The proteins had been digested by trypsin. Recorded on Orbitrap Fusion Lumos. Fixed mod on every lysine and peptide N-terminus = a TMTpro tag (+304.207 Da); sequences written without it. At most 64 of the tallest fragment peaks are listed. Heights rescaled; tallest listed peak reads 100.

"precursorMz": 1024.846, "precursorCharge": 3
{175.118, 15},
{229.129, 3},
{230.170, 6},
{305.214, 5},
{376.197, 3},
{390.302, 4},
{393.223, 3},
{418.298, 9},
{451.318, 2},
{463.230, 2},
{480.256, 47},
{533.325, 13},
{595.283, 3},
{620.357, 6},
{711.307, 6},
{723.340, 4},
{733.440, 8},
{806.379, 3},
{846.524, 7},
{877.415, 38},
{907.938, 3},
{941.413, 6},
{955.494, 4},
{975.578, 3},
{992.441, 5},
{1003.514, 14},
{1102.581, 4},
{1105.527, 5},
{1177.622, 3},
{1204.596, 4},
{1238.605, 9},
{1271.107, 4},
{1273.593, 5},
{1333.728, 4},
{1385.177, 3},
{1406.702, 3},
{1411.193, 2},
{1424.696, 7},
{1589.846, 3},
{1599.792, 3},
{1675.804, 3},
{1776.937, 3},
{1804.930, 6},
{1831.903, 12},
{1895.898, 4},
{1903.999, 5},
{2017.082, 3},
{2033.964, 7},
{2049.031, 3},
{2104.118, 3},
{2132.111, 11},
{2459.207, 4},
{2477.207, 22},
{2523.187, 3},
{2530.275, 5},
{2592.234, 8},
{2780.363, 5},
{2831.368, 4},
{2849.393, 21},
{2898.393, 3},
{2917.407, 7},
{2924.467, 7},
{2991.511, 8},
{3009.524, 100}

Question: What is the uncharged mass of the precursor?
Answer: 3071.516 Da. Working: subtract the proton mass 1.00728 from the m/z, then multiply by 3.

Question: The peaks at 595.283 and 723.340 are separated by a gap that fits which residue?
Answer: The gap amounts to 128.057; the matching residue is glutamine (Q) at residue mass 128.059.

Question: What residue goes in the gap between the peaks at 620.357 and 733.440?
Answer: Delta = 113.083; match: leucine or isoleucine (L/I) (residue mass 113.084).

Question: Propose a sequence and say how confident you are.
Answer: IDSLLESDRQQSQVLDAM[Oxidation]QDSFAR
Match confidence: 0.99
Close rivals: none

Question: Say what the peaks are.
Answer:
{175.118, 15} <y1>,
{229.129, 3} <y2-NH3>,
{230.170, 6} <?>,
{305.214, 5} <whole tag>,
{376.197, 3} <y3-NH3>,
{390.302, 4} <a1>,
{393.223, 3} <y3>,
{418.298, 9} <b1>,
{451.318, 2} <?>,
{463.230, 2} <y4-NH3>,
{480.256, 47} <y4>,
{533.325, 13} <b2>,
{595.283, 3} <y5>,
{620.357, 6} <b3>,
{711.307, 6} <?>,
{723.340, 4} <y6>,
{733.440, 8} <b4>,
{806.379, 3} <y14^2>,
{846.524, 7} <b5>,
{877.415, 38} <y8-CH4SO>,
{907.938, 3} <?>,
{941.413, 6} <y8>,
{955.494, 4} <?>,
{975.578, 3} <?>,
{992.441, 5} <y9-CH4SO>,
{1003.514, 14} <prec-CH4SO^3>,
{1102.581, 4} <?>,
{1105.527, 5} <y10-CH4SO>,
{1177.622, 3} <b8>,
{1204.596, 4} <y11-CH4SO>,
{1238.605, 9} <?>,
{1271.107, 4} <?>,
{1273.593, 5} <?>,
{1333.728, 4} <b9>,
{1385.177, 3} <?>,
{1406.702, 3} <?>,
{1411.193, 2} <?>,
{1424.696, 7} <?>,
{1589.846, 3} <b11>,
{1599.792, 3} <?>,
{1675.804, 3} <y15-CH4SO>,
{1776.937, 3} <a13>,
{1804.930, 6} <b13>,
{1831.903, 12} <y16-CH4SO>,
{1895.898, 4} <y16>,
{1903.999, 5} <b14>,
{2017.082, 3} <b15>,
{2033.964, 7} <y18-CH4SO>,
{2049.031, 3} <?>,
{2104.118, 3} <a16>,
{2132.111, 11} <b16>,
{2459.207, 4} <?>,
{2477.207, 22} <?>,
{2523.187, 3} <y22-NH3>,
{2530.275, 5} <?>,
{2592.234, 8} <?>,
{2780.363, 5} <?>,
{2831.368, 4} <?>,
{2849.393, 21} <?>,
{2898.393, 3} <b23>,
{2917.407, 7} <?>,
{2924.467, 7} <?>,
{2991.511, 8} <?>,
{3009.524, 100} <?>

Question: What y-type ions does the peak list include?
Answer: y1, y3, y4, y5, y6, y8, y14 and y16.

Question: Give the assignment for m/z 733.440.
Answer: The identity of the m/z 733.440 peak is b4: the first 4 residues (IDSL), charge 1+.